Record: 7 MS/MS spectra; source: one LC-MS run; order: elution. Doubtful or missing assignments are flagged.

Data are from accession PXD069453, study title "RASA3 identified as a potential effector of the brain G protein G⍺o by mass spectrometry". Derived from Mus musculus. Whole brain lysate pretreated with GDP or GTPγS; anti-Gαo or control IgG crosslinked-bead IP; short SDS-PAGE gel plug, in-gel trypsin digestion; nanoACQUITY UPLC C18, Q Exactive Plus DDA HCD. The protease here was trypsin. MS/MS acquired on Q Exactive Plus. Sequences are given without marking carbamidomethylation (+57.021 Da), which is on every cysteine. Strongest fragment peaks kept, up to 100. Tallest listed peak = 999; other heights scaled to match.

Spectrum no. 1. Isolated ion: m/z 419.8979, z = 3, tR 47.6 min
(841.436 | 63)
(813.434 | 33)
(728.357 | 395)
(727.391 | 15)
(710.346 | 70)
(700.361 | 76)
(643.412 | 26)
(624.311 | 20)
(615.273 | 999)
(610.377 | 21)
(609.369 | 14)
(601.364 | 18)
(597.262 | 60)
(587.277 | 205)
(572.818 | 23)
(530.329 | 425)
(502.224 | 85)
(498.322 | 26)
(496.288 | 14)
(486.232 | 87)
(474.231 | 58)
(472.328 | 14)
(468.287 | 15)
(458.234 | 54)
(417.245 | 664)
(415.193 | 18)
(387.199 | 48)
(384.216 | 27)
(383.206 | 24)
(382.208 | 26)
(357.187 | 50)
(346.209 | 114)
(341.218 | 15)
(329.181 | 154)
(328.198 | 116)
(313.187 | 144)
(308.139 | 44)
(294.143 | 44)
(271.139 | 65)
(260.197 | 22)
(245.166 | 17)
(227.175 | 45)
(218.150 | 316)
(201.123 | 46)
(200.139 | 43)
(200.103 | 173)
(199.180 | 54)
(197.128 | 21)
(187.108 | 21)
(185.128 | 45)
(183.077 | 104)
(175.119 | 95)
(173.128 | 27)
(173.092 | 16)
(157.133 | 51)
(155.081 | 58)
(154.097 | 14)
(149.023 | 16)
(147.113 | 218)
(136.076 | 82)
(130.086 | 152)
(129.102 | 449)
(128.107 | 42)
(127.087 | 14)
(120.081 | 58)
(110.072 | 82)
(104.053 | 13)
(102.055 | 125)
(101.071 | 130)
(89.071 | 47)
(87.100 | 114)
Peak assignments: imm Q 101.07, imm E 102.06, y1-H2O 129.10, y1-NH3 130.09, y1 147.11, internal LA-CO 157.13, a2 173.09, b2-H2O 183.08, internal LA 185.13, internal IL-CO 199.18, internal AQ 200.10, y2-H2O 200.14, y2-NH3 201.12, y2 218.15, internal IL 227.18, internal AQA 271.14, b5++ 308.14, internal LAQ 313.19, y3-H2O 328.20, y3-NH3 329.18, y3 346.21, b3 357.19, internal REE 415.19, y4 417.25, a4 458.23, b4 486.23, internal SREE 502.22, y5 530.33, y10++ 572.82, a5 587.28, b5-H2O 597.26, b5 615.27, y6 643.41, a6 700.36, b6-H2O 710.35, b6 728.36, b7 841.44
Leading candidate: (ac)-ASREEILAQAK - 90%
Monoisotopic mass: 1256.6725 Da; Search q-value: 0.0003; Protein's organism: Mus musculus

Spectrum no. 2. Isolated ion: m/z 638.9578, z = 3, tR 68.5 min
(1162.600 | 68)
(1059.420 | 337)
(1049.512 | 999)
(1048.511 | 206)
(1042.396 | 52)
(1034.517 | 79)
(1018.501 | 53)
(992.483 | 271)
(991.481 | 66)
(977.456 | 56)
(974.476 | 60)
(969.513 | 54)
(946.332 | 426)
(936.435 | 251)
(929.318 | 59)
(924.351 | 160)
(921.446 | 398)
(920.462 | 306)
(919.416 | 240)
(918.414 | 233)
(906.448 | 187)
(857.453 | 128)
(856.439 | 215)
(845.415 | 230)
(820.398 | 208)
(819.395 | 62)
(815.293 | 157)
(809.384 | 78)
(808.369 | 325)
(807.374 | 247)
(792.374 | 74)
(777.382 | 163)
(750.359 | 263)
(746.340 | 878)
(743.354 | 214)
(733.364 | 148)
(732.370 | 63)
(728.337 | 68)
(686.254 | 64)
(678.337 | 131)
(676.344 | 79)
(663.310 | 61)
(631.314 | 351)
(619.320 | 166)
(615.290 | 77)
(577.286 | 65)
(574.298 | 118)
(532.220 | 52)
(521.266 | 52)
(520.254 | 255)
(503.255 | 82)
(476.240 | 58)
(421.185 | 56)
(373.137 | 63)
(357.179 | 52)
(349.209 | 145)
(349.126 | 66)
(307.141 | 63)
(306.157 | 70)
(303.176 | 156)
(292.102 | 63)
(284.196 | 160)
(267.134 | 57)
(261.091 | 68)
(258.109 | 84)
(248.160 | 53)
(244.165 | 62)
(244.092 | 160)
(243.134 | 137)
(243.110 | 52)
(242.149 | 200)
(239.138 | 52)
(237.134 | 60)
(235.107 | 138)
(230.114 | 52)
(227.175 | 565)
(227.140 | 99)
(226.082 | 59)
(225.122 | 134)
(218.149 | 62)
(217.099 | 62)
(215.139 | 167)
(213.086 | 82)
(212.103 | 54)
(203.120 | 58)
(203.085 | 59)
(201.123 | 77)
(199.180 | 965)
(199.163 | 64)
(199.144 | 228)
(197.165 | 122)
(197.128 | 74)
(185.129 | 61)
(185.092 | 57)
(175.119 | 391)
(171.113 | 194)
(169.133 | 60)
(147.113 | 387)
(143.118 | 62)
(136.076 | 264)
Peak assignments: y1 147.11, y2 307.14, y3 421.19, y4-NH3 532.22, b5 615.29, y5 686.25, b6 743.35, y6 815.29, b7 856.44, y7-NH3 929.32, y7 946.33, b8 969.51, y8-NH3 1042.40, y8 1059.42
Leading candidate: KLEEDQIIMEDQNCK, carrying a sodium ion in place of a proton (+21.982 Da) at an undetermined site - 40%

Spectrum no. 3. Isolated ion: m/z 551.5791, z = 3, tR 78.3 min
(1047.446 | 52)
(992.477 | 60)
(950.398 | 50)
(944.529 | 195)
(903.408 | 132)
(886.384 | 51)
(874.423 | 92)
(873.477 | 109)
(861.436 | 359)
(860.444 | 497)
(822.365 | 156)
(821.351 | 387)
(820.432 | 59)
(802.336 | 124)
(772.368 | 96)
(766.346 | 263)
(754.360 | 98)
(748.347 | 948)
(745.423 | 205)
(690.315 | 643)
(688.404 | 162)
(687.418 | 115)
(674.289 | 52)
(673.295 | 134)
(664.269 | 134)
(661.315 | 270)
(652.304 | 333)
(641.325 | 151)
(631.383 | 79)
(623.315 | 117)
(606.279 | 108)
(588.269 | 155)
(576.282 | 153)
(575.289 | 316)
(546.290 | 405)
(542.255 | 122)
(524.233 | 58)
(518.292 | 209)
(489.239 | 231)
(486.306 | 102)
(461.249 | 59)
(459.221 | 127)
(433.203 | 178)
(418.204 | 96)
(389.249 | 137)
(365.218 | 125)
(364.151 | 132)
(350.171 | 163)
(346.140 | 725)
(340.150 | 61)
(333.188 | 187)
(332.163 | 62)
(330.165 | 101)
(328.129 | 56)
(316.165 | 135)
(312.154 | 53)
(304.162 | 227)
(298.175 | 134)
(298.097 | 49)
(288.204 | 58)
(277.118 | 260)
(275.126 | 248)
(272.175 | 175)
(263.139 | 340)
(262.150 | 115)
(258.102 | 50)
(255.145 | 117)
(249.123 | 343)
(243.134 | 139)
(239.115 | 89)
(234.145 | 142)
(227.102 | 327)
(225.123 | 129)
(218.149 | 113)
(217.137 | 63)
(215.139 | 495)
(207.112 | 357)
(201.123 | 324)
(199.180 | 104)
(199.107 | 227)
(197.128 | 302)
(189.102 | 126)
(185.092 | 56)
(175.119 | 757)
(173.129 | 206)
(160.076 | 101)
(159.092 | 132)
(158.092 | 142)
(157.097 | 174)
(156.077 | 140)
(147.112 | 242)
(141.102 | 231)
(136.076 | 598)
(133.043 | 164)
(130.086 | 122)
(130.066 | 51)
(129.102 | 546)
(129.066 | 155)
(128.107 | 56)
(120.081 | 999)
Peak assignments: imm F 120.08, y1-NH3 158.09, y1 175.12, a2 249.12, y2 262.15, b2 277.12, internal ESL-H2O 312.15, y3-NH3 316.17, internal ESL 330.17, y3 333.19, b3-H2O 346.14, b3 364.15, b4-H2O 459.22, y4 461.25, y9++ 524.23, y5 575.29, b5-H2O 588.27, b5 606.28, y6-NH3 673.30, y6 690.32, y7 821.35, y8 950.40, y9 1047.45
Leading candidate: FESLEPEMN(deam)NQASR - 75%; alternatively FESLEPEMNN(deam)QASR - 20%
Protein's organism: Mus musculus

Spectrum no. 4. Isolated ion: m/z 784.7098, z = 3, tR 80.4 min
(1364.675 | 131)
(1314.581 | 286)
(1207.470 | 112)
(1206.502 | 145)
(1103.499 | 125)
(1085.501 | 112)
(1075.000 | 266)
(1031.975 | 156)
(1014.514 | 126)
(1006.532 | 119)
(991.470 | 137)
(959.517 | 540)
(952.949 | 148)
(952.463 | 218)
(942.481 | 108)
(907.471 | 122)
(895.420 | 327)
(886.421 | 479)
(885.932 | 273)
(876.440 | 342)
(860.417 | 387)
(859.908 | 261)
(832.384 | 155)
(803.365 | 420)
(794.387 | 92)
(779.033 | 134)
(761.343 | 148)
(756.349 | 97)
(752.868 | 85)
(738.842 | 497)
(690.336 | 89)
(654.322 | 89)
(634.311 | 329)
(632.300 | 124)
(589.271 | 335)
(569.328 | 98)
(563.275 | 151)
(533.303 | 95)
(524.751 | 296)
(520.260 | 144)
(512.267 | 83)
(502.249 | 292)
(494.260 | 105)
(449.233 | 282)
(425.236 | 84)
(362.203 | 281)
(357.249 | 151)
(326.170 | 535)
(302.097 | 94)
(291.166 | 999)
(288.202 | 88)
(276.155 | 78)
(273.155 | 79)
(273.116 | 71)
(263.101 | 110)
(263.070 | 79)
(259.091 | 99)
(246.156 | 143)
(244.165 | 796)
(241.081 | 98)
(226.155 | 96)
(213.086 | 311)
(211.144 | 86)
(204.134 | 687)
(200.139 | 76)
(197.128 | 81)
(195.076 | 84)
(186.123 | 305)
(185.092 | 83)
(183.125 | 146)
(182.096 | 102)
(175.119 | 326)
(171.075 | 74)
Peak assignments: b1 183.13, y2-H2O 186.12, y2 204.13, y3-H2O 273.16, y3 291.17, y4 362.20, y5 449.23, b4-H2O 502.25, b4 520.26, b8++ 524.75, y6 563.28, b9++ 589.27, y7 634.31, b12++ 738.84, parent-NH3+++ 779.03, b13++ 803.37, b14++ 859.91, b14++ isotope 860.42, y9 876.44, b15-H2O++ 886.42, b15++ 895.42, b16++ 952.46, y10 991.47, b19++ 1075.00, y20++ 1085.50, b20++ 1103.50
Leading candidate: (+26)-RHAEQERDELADEIANSASGK - 60%

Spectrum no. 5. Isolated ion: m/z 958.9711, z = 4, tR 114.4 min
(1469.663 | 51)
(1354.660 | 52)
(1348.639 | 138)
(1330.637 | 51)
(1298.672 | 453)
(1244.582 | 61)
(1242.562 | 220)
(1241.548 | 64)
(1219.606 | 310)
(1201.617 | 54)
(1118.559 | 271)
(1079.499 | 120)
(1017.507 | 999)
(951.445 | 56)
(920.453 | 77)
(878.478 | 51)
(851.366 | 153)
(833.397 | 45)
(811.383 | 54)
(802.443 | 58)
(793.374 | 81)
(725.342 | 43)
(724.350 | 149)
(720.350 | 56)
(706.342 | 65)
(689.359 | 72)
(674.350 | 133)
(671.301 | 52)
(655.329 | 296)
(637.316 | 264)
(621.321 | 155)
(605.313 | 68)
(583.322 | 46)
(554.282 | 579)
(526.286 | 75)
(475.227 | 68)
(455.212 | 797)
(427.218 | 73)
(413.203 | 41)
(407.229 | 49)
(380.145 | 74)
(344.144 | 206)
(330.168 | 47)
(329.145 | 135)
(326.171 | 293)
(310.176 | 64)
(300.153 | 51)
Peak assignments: internal TTP 300.15, b3 326.17, internal QEA 329.15, internal EVT 330.17, internal DEV 344.14, internal PSLD 413.20, a4 427.22, b4 455.21, a5 526.29, b5 554.28, internal PPPPPP 583.32, y5 605.31, b6-H2O 637.32, b6 655.33, b7-H2O 724.35, b8-H2O 811.38, y8 920.45, y9 1017.51, y10 1118.56, y11 1219.61, y12-H2O 1330.64, y12 1348.64
Leading candidate: (+26)-ALDEVTSSQPPPPPPPPPPTQEAQETTPSLDEELSK - 40%

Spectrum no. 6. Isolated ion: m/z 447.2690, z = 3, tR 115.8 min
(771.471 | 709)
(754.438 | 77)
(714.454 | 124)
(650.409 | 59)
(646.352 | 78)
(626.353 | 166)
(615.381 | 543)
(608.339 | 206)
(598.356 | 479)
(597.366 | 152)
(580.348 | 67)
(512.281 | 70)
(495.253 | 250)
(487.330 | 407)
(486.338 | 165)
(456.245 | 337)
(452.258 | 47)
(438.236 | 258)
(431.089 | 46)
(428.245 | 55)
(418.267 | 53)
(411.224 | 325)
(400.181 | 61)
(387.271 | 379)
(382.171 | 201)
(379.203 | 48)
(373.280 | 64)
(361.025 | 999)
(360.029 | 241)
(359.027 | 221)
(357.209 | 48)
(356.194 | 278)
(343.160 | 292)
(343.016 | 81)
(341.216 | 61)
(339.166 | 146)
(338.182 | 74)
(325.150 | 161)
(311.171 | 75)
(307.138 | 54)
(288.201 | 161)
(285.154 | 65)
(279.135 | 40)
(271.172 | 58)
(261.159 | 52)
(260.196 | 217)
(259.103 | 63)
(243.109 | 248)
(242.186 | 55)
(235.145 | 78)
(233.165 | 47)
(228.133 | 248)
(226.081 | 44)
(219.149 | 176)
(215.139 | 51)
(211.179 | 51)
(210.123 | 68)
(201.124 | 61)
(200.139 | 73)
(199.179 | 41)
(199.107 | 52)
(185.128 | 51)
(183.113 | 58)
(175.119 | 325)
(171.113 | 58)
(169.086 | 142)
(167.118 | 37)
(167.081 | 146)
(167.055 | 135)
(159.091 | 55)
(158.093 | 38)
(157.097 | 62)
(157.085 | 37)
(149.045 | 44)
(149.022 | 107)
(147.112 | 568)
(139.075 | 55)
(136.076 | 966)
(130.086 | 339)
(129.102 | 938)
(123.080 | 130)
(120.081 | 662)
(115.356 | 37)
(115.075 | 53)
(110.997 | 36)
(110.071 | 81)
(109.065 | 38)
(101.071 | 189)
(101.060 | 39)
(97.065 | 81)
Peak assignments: imm Q 101.07, y1-H2O 129.10, y1-NH3 130.09, y1 147.11, a2 200.14, b2-H2O 210.12, b2 228.13, y2-H2O 242.19, y2 260.20, internal GVQ 285.15, b3-H2O 325.15, internal NLL 341.22, b3 343.16, internal QNL 356.19, internal KDL 357.21, y3 373.28, b4-H2O 438.24, b4 456.25, y5-NH3 598.36, b6-H2O 608.34, y5 615.38, b6 626.35, y6 714.45, y7-NH3 754.44, y7 771.47
Leading candidate: (ac)-GKDLIGVQNLLK - 80%; alternatively GK(ac)DLIGVQNLLK - 5%
Protein's organism: Mus musculus

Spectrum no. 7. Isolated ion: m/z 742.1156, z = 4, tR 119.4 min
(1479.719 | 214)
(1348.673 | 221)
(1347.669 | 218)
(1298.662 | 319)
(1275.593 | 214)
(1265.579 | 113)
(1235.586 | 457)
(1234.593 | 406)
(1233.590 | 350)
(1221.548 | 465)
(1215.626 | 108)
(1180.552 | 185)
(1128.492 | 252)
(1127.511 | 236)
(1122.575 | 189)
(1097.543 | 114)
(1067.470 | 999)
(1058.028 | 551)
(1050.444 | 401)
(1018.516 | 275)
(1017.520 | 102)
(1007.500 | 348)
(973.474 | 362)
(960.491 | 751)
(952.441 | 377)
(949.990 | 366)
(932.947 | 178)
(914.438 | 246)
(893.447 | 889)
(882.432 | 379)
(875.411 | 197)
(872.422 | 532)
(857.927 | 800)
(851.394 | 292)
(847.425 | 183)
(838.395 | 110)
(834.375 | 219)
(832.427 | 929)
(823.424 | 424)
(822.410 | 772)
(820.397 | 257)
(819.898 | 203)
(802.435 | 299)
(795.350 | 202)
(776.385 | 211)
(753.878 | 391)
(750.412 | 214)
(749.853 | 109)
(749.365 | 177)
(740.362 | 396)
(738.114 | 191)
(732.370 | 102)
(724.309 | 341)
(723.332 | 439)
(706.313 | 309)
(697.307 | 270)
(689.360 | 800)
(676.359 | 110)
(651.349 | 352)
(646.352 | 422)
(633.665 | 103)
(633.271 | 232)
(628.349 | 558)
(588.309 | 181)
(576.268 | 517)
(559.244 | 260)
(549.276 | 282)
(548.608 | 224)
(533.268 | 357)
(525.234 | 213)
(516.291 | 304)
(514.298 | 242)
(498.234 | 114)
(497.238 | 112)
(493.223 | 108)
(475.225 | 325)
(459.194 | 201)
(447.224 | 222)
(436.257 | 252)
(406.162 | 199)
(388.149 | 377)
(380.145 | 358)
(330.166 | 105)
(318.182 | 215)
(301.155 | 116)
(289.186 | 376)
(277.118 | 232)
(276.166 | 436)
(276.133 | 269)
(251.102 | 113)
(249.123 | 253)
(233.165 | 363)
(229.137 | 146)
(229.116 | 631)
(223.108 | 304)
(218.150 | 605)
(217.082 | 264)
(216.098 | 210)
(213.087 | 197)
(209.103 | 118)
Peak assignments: y2 218.15, y3 289.19, b2-NH3 301.16, b2 318.18, internal TDL 330.17, internal FEE-H2O 388.15, internal FEE 406.16, y4 436.26, b3 447.22, b8-H2O++ 525.23, y14+++ 548.61, b4-NH3 559.24, b4 576.27, y17+++ 633.67, y6 651.35, y12++ 689.36, b5-NH3 706.31, b5 723.33, y7 750.41, y13++ 753.88, y14++ 822.41, b6-NH3 834.38, b6 851.39, y15++ 857.93, y16++ 893.45, y17++ 949.99, b7 952.44, y18++ 1007.50, b8-NH3 1050.44, y19++ 1058.03, b8 1067.47, b9 1180.55, b10-H2O 1233.59, b10-H2O isotope 1234.59, b10-H2O 2nd isotope 1235.59, b21++ 1265.58
Leading candidate: (ac)-KFEEFQTDLAAHEERVNEVSQFAAK - 65%